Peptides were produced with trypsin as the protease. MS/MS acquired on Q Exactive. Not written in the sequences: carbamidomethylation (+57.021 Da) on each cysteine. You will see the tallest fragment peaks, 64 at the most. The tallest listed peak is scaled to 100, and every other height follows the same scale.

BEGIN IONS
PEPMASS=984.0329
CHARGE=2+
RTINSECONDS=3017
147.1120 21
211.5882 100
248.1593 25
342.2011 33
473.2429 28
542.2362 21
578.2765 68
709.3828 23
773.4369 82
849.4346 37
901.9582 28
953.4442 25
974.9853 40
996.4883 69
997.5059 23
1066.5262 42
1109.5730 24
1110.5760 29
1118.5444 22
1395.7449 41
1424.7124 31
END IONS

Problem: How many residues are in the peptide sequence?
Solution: It contains 17 residues.

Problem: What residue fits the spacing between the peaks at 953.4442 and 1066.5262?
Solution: Between the peaks lies a gap of 113.0820, matching leucine or isoleucine (L/I), for which the residue mass is 113.0841.

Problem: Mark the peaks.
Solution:
y(1): 147.1120
y(2): 248.1593
y(7): 773.4369
y(12): 1395.7449
b(3): 342.2011
b(4): 473.2429
b(8): 953.4442
b(9): 1066.5262
b(16)-H2O(2+): 901.9582

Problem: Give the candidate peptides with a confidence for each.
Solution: IVEMVHEDLKPSDILTK (prob. 99%)